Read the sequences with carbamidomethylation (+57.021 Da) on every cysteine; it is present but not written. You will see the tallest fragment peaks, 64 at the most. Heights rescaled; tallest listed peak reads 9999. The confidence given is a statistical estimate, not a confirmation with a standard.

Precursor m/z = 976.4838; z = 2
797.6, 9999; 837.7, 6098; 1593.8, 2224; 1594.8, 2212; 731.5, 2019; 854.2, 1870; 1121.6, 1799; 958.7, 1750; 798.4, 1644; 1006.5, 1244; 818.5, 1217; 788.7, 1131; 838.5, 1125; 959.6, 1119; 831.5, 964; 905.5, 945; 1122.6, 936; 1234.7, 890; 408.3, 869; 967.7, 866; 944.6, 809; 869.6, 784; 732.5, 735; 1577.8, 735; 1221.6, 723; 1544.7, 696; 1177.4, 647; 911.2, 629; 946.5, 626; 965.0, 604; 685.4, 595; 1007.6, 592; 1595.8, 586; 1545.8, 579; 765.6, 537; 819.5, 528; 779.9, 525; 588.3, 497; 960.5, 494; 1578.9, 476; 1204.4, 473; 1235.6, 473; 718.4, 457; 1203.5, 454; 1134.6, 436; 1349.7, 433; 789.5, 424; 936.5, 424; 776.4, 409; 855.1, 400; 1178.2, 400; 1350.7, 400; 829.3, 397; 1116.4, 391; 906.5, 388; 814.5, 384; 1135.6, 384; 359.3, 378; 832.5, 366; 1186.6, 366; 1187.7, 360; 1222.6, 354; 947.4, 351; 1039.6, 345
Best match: MNIPFDLDTSSPLINM[Oxidation]K (fairly confident, 90%)
PTMs: oxidation on M16
Elemental formula: C85H138N20O28S2
Monoisotopic mass: 1950.9431 Da
Precursor mass error: +5.1 ppm
Matched intensity: 63%
Bonds covered: 11 of 16
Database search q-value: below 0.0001
Stretches of unproven order: P4-F5, P12-I14, N15-K17
Fragment ions:
y14^2 797.6
y14 1593.8
y14 isotope 1594.8
y6 731.5
y15^2 854.2
y10 1121.6
y9 1006.5
y7 818.5
y14-H2O^2 788.7
b7 831.5
y8 905.5
y10 isotope 1122.6
y11 1234.7
y3 408.3
precursor-H2O^2 967.7
y6 isotope 732.5
b11 1221.6
b14 1544.7
y16^2 911.2
b8 946.5
y9 isotope 1007.6
b14 isotope 1545.8
y7 isotope 819.5
y11 isotope 1235.6
b6 718.4
b11-H2O 1203.5
b10 1134.6
y12 1349.7
y12 isotope 1350.7
y8 isotope 906.5
b7-NH3 814.5
b10 isotope 1135.6
b3 359.3
b7 isotope 832.5
b11 isotope 1222.6
b8 isotope 947.4

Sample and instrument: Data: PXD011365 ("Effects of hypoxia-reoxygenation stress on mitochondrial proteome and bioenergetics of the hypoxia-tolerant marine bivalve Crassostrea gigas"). This sample is of Magallana gigas origin. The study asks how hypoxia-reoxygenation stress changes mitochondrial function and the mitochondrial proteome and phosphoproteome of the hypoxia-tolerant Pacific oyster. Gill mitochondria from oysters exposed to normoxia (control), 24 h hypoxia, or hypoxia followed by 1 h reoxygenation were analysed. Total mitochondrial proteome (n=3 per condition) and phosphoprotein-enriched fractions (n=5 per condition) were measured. Enzyme: trypsin. Fragment m/z values are accurate only to about 0.5.